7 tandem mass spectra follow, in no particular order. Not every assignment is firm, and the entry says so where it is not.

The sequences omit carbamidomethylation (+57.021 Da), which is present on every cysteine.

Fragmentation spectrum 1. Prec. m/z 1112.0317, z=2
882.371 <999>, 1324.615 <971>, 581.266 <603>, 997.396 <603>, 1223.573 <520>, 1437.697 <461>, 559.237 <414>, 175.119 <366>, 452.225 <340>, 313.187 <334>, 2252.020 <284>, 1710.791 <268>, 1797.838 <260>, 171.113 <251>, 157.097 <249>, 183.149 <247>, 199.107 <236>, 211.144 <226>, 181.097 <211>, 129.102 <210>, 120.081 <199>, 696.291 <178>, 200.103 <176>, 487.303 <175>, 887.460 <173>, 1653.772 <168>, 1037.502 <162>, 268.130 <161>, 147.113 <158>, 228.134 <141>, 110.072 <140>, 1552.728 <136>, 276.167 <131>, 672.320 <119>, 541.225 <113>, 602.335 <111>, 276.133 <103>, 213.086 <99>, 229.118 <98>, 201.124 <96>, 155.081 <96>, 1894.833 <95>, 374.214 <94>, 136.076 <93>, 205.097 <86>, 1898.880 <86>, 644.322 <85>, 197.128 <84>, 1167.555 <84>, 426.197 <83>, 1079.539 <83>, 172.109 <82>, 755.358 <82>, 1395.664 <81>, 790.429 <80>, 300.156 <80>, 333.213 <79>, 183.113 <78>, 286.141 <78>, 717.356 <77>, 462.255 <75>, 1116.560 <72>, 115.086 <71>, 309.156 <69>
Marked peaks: y1 at 175.119; y4 at 452.225; y5 at 581.266; y6 at 696.291; y7 at 882.371; y8 at 997.396; y10 at 1223.573; y11 at 1324.615; y12 at 1437.697; y13 at 1552.728; y14 at 1653.772; y15 at 1710.791; y16 at 1797.838; y17 at 1898.880; b2 at 157.097; b3 at 228.134; a2 at 129.102; internal-PT-CO at 171.113; internal-PT-H2O at 181.097; internal-PT at 199.107; internal-DI-CO at 201.124; internal-DI at 229.118; internal-PTS-H2O at 268.130; internal-PTS at 286.141; internal-PTSGTD at 559.237; Y immonium at 136.076
Peptide matches:
1. VGAPTSGTDITLLDWDEGGYR | 99%
Observed mass: 2222.049 Da
Order not fixed by the main ion series: V1-G2, G18-Y20

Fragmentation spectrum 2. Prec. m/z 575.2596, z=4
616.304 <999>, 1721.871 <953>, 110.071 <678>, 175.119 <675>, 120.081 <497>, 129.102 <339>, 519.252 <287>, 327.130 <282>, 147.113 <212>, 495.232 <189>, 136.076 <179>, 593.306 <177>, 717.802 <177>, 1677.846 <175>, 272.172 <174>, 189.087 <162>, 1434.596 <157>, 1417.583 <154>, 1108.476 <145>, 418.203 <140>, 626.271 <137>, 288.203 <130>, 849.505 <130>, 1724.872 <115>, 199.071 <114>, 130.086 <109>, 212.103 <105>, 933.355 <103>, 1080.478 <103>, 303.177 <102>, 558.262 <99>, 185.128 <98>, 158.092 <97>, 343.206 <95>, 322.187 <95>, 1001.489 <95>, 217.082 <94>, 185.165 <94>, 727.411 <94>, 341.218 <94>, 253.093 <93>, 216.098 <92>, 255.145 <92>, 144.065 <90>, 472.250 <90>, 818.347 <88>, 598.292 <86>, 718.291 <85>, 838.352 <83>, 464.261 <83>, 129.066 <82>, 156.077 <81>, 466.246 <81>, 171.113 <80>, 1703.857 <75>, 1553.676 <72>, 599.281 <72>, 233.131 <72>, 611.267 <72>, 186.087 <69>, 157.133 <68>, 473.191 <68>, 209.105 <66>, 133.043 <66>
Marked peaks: y1 at 175.119; y3 at 418.203; y4 at 519.252; y5 at 616.304; b4 at 495.232; b9 at 1108.476; b12 at 1434.596; b12++ at 717.802; y1-NH3 at 158.092; y5-H2O at 598.292; y5-NH3 at 599.281; b12-NH3 at 1417.583; a9 at 1080.478; internal-PN at 212.103; internal-DH at 253.093; internal-PND at 327.130; H immonium at 110.071; F immonium at 120.081
Peptide matches:
1. KNDHVFDDHPNDFTPTQDR | 90%
Observed mass: 2297.009 Da
Order not fixed by the main ion series: K1-H4, V5-H9, P10-D12, F13-T14, Q17-D18

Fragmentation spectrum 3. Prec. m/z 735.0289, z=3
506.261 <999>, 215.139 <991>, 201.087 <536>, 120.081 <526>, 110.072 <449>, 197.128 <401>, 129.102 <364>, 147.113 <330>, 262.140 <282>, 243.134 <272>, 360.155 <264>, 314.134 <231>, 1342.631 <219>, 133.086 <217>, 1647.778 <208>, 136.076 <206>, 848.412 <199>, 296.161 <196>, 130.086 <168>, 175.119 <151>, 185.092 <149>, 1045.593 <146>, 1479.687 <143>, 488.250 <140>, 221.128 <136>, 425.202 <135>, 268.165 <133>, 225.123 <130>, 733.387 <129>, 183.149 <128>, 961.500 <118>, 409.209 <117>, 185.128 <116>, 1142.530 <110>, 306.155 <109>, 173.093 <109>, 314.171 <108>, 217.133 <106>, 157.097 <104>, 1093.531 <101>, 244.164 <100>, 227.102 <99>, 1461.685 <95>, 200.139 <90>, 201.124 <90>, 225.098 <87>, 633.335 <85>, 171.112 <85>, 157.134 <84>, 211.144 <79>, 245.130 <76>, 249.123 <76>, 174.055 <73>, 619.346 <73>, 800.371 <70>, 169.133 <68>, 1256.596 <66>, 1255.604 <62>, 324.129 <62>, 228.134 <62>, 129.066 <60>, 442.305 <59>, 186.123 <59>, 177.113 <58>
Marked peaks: y1 at 147.113; y2 at 262.140; y3 at 409.209; y4 at 506.261; y5 at 619.346; y6 at 733.387; y7 at 848.412; y8 at 961.500; y10 at 1255.604; y11 at 1342.631; y12 at 1479.687; y14 at 1647.778; b2 at 243.134; b3 at 314.171; y1-H2O at 129.102; y1-NH3 at 130.086; y4-H2O at 488.250; y12-H2O at 1461.685; b2-H2O at 225.123; b3-H2O at 296.161; b4-H2O at 425.202; b10-H2O at 1093.531; a2 at 215.139; internal-LA-CO at 157.134; internal-AE-CO at 173.093; internal-LP-CO at 183.149; internal-LA at 185.128; internal-NL-CO at 200.139; internal-AE at 201.087; internal-LP at 211.144; internal-HS at 225.098; internal-NL at 228.134; internal-MI at 245.130; internal-PAH at 306.155; internal-PFD at 360.155; H immonium at 110.072; F immonium at 120.081; Y immonium at 136.076
Peptide matches:
1. ELAELPAHSYMIDNLPFDK | 99%
Observed mass: 2202.065 Da
Order not fixed by the main ion series: E1-L2, E4-L5, P6-A7, Y10-M11

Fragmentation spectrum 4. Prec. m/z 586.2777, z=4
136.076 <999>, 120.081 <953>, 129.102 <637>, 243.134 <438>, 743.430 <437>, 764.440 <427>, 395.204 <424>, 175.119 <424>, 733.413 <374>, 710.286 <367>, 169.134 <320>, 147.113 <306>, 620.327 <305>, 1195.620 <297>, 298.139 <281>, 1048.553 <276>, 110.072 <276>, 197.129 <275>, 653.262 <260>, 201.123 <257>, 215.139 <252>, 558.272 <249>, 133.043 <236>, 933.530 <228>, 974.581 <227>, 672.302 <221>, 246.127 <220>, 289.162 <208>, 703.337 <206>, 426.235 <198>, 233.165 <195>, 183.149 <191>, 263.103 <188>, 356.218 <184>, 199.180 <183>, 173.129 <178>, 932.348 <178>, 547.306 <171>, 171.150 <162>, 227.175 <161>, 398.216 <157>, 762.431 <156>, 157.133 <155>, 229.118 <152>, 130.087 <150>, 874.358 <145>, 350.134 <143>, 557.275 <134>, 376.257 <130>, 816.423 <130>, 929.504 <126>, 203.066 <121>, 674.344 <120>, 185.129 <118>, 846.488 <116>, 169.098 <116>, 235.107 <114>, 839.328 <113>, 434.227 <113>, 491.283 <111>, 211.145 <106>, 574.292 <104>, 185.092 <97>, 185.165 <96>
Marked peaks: y1 at 147.113; y3 at 376.257; y4 at 491.283; y5 at 620.327; y6 at 733.413; y7 at 846.488; y8 at 933.530; y9 at 1048.553; y10 at 1195.620; b4 at 426.235; b5 at 557.275; b6 at 672.302; b8 at 874.358; y1-H2O at 129.102; y1-NH3 at 130.087; internal-PAE at 298.139; internal-FDS at 350.134; internal-LIE at 356.218; F immonium at 120.081; C(cam) immonium at 133.043
Peptide matches:
1. KPAEMDSDCLFDSLIEDTKK | 99%
Observed mass: 2341.082 Da
Order not fixed by the main ion series: K1-E4, S7-D8, C9-L10, T18-K19

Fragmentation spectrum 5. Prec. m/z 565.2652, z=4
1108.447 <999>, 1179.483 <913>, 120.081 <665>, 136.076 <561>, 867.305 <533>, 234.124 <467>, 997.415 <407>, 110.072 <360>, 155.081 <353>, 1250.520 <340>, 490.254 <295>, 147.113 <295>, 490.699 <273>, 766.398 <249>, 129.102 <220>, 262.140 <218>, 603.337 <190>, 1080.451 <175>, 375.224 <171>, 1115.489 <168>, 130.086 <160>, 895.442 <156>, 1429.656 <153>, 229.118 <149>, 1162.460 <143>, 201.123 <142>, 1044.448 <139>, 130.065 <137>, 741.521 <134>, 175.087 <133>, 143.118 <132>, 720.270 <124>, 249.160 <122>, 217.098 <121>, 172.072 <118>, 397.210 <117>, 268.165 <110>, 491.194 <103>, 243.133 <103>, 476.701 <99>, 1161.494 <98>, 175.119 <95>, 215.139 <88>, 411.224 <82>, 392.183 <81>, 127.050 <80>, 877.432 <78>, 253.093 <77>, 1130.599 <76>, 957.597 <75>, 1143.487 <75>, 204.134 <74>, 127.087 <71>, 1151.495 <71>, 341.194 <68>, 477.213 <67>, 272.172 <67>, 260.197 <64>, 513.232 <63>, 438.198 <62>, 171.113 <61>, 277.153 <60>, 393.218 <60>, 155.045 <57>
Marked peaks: y1 at 147.113; y2 at 262.140; y3 at 375.224; y4 at 490.254; y5 at 603.337; y6 at 766.398; y7 at 895.442; b2 at 253.093; b2++ at 127.050; b6 at 720.270; b7 at 867.305; b8++ at 490.699; b9 at 1108.447; b10 at 1179.483; b11 at 1250.520; y1-H2O at 129.102; y1-NH3 at 130.086; y7-H2O at 877.432; b9-CH4SO at 1044.448; b10-CH4SO at 1115.489; b10-NH3 at 1162.460; a9 at 1080.451; a10 at 1151.495; internal-ID-CO at 201.123; internal-LE-CO at 215.139; internal-ID at 229.118; internal-LE at 243.133; internal-YI-CO at 249.160; internal-YI at 277.153; internal-YID at 392.183; H immonium at 110.072; Y immonium at 136.076
Peptide matches:
1. HDSNHEM(ox)LQAALEYIDLDK | 99%
Observed mass: 2257.032 Da
Order not fixed by the main ion series: H1-D2, S3-E6

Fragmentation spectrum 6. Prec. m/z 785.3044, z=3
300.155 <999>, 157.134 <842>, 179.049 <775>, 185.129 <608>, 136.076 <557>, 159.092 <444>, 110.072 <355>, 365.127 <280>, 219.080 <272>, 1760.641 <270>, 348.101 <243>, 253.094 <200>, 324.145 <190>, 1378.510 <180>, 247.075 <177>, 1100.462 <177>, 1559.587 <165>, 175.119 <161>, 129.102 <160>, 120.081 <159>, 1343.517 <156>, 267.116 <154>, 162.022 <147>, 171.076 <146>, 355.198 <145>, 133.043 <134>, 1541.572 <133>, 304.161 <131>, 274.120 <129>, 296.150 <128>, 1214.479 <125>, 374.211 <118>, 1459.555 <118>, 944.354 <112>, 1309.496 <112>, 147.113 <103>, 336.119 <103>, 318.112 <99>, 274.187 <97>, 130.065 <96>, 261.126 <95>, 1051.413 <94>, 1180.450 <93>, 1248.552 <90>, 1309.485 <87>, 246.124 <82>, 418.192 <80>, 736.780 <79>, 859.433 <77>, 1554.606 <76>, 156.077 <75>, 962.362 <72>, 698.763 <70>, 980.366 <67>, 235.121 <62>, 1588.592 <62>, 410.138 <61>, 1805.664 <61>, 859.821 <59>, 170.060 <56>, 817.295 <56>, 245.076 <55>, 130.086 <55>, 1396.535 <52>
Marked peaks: y1 at 179.049; y2 at 365.127; y7 at 944.354; y8 at 1100.462; y11 at 1459.555; y12 at 1588.592; y14 at 1760.641; y15++ at 962.362; b2 at 185.129; b3 at 300.155; a2 at 157.134; internal-DM-CO at 219.080; internal-PH at 235.121; internal-DE at 245.076; internal-SW-CO at 246.124; internal-DM at 247.075; internal-SW at 274.120; internal-ADM at 318.112; internal-YGD at 336.119; internal-DMY at 410.138; H immonium at 110.072; C(cam) immonium at 133.043; Y immonium at 136.076; W immonium at 159.092
Peptide matches:
1. LADMYGDEDEDRPHEESWC | 99%
Observed mass: 2352.891 Da
Order not fixed by the main ion series: L1-A2, G6-D7, D9-D11, P13-S17

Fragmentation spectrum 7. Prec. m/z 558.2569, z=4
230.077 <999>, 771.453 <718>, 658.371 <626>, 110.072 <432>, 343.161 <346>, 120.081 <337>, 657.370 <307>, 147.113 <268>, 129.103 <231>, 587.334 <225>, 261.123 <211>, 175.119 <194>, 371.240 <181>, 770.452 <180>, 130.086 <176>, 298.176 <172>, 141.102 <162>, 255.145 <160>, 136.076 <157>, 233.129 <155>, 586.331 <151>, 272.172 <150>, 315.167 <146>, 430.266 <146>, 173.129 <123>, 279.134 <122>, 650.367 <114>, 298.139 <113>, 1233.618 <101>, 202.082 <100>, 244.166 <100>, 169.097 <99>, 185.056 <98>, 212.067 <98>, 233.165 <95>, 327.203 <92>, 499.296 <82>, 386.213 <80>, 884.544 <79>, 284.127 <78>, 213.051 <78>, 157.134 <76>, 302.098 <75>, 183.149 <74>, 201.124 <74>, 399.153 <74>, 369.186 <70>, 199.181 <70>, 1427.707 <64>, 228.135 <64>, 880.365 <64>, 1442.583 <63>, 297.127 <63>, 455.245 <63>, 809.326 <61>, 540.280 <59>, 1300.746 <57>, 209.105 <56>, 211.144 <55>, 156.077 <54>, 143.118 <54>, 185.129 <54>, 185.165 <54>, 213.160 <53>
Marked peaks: y1 at 147.113; y4 at 430.266; y8++ at 455.245; y12 at 1427.707; y1-H2O at 129.103; y1-NH3 at 130.086; H immonium at 110.072; F immonium at 120.081; Y immonium at 136.076
Peptide matches:
1. MPADDAMAHAYFHDLNPSVK | 60%
2. other | 40%
Observed mass: 2228.998 Da

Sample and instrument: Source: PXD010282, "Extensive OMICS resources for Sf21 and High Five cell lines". Organisms in this study: Spodoptera frugiperda and Trichoplusia ni. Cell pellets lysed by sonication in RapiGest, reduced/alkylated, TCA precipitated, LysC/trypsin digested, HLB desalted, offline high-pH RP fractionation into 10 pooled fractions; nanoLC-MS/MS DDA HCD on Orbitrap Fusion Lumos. Protein digestion was performed with trypsin. Fragments with a clear isotope pattern were recalculated as singly charged ions.